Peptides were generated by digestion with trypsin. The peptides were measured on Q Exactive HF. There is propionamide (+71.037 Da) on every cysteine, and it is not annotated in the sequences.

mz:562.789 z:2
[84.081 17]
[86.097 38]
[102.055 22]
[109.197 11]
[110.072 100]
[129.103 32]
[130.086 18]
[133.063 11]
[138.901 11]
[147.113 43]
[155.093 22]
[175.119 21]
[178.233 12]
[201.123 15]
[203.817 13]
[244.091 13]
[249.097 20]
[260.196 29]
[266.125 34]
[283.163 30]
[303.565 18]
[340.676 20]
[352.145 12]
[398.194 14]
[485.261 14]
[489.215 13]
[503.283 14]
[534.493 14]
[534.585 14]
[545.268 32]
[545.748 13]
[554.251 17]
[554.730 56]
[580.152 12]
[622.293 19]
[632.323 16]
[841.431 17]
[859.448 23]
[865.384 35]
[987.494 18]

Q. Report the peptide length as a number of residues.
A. It has 9 residues.

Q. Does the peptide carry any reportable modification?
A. None to report.

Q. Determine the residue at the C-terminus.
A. K, lysine.

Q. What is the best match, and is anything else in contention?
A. HQQVENELK
Confidence: secure, 99%

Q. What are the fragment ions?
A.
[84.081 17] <imm. K-NH3>
[86.097 38] <imm. L/I>
[102.055 22] <imm. E>
[109.197 11] <unknown>
[110.072 100] <imm. H>
[129.103 32] <y1-H2O>
[130.086 18] <y1-NH3>
[133.063 11] <unknown>
[138.901 11] <unknown>
[147.113 43] <y1>
[155.093 22] <unknown>
[175.119 21] <unknown>
[178.233 12] <unknown>
[201.123 15] <unknown>
[203.817 13] <unknown>
[244.091 13] <EN internal>
[249.097 20] <b2-NH3>
[260.196 29] <y2>
[266.125 34] <b2>
[283.163 30] <unknown>
[303.565 18] <unknown>
[340.676 20] <unknown>
[352.145 12] <unknown>
[398.194 14] <unknown>
[485.261 14] <y8-H2O++>
[489.215 13] <unknown>
[503.283 14] <y4>
[534.493 14] <unknown>
[534.585 14] <unknown>
[545.268 32] <unknown>
[545.748 13] <unknown>
[554.251 17] <unknown>
[554.730 56] <unknown>
[580.152 12] <unknown>
[622.293 19] <b5>
[632.323 16] <y5>
[841.431 17] <y7-H2O>
[859.448 23] <y7>
[865.384 35] <b7>
[987.494 18] <y8>

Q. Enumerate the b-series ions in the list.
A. b2, b5 and b7.

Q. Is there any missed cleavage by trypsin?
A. Missed cleavages: none.

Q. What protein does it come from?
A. Utrophin (UTRN, A0AAA9TJR2), residues 902 to 910.

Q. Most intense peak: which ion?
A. The m/z 110.072 peak is imm. H, meaning the immonium ion of histidine.